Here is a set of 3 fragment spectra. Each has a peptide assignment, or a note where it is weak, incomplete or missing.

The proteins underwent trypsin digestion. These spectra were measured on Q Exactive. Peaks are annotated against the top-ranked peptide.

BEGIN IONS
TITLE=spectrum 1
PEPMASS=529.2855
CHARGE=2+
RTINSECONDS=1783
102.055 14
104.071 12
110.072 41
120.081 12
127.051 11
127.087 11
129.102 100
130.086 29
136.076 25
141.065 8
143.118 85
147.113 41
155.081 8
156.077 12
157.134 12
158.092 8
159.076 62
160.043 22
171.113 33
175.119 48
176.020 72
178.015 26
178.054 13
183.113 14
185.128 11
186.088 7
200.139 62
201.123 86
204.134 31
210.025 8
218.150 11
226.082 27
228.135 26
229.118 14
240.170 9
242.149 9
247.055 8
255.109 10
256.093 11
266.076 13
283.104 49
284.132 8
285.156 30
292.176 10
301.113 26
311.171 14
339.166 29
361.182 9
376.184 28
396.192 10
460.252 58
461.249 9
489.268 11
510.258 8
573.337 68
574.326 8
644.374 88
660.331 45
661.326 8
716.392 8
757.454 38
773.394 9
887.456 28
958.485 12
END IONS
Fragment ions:
129.10 → y1-18
130.09 → y1-17
143.12 → a2
147.11 → y1
171.11 → b2
285.16 → b3
376.18 → y3
489.27 → y4
660.33 → y6
887.46 → y8
958.49 → y9
Peptide call: VANLGNLGD[Carbamidomethyl]K
Probability: 0.75
Competing matches: none of these - 0.25

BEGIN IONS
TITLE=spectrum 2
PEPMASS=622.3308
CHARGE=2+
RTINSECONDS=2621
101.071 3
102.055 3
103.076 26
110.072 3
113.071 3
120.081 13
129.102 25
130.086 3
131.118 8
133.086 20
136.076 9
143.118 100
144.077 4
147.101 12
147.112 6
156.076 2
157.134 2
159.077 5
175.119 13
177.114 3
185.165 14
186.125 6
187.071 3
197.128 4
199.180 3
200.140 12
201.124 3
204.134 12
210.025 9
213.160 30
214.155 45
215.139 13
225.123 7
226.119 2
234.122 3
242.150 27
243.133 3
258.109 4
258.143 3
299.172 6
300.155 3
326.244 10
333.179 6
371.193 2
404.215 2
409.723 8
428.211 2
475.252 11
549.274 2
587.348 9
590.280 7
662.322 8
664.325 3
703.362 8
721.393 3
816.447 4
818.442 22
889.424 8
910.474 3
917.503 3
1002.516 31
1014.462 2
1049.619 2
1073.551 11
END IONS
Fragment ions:
102.06 → immonium E
129.10 → y1-18
130.09 → y1-17
143.12 → a1
147.11 → y1
159.08 → int GE-28
186.13 → y2-18
187.07 → int GE
204.13 → y2
214.16 → a2
215.14 → int EL-28
225.12 → int EL-18
242.15 → b2
243.13 → int EL
258.11 → int AGE
299.17 → b3
300.16 → int GEL
333.18 → y3
371.19 → int AGEL
404.22 → y4
428.21 → b4
475.25 → y5
590.28 → y6
703.36 → y7
816.45 → y8
1002.52 → y10
1073.55 → y11
Peptide call: [Carbamidomethyl]-LAGELLDAAEGK
Probability: 0.85
Competing matches: none of these - 0.15
Modifications: carbamidomethylation on the N-terminus; Mass error: +1.2 ppm; Share of listed intensity explained: 55%

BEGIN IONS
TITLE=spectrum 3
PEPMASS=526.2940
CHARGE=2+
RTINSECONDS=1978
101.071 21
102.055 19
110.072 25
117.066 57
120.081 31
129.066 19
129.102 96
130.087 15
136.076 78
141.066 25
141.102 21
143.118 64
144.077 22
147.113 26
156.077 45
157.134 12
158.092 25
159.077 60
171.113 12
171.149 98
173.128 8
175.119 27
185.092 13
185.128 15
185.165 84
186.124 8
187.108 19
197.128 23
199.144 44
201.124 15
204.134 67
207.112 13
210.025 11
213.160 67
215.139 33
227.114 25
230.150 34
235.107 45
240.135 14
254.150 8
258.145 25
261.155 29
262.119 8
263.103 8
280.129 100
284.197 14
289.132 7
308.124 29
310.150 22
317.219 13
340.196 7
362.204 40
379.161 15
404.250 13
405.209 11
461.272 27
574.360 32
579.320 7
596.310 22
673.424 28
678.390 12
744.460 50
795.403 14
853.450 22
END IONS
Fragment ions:
117.07 → a1
129.10 → y1-18
130.09 → y1-17
136.08 → immonium Y
147.11 → y1
186.12 → y2-18
187.11 → y2-17
204.13 → y2
240.14 → int VTG-18
258.15 → int VTG
261.16 → y3
280.13 → a2
284.20 → int AVI
308.12 → b2
362.20 → y4
379.16 → b3
461.27 → y5
574.36 → y6
673.42 → y7
744.46 → y8
Peptide call: [Carbamidomethyl]-SYAVIVTGGK
Probability: 0.60
Competing matches: none of these - 0.40